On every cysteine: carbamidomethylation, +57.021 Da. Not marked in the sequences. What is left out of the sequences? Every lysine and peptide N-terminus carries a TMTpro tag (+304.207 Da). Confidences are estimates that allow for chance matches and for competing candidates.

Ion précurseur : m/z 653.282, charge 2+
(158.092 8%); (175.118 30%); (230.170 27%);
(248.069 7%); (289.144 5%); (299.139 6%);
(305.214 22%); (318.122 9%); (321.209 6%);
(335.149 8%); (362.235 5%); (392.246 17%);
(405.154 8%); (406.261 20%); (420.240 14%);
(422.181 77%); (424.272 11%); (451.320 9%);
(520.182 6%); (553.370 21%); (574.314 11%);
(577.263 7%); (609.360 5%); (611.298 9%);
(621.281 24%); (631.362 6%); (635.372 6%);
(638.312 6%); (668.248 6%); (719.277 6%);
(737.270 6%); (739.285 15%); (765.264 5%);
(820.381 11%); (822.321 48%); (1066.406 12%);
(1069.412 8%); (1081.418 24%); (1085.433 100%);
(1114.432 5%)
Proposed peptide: DM(ox)AMDSCR (99%)
Mods: oxidation on M2; Explained intensity: 50%; Bond coverage: 6 of 7; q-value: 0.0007; Protein match: Multifunctional procollagen lysine hydroxylase and glycosyltransferase LH3 (Plod3, Q9R0E1); Taxon: Mus musculus; Observed mass: 1304.549 Da
What each peak is:
y1-NH3	158.092
y1	175.118
tag ion	305.214
y2-NH3	318.122
y2	335.149
a1	392.246
y3-NH3	405.154
b1	420.240
y3	422.181
y4-NH3	520.182
b3-CH4SO	574.314
precursor-CH4SO²⁺	621.281
b3	638.312
y5	668.248
y6	739.285
b5-CH4SO	820.381
y7-CH4SO	822.321

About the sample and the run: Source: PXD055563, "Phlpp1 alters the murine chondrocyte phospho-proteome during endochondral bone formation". Organism(s): Mus musculus. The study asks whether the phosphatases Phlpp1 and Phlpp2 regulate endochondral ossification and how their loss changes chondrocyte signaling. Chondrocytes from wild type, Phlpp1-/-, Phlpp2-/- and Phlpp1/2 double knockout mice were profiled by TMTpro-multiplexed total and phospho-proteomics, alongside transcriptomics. The sample: material: chondrocytes; extract: total protein (unenriched); fraction: 09. The digesting enzyme was trypsin. Spectra from Orbitrap Fusion Lumos.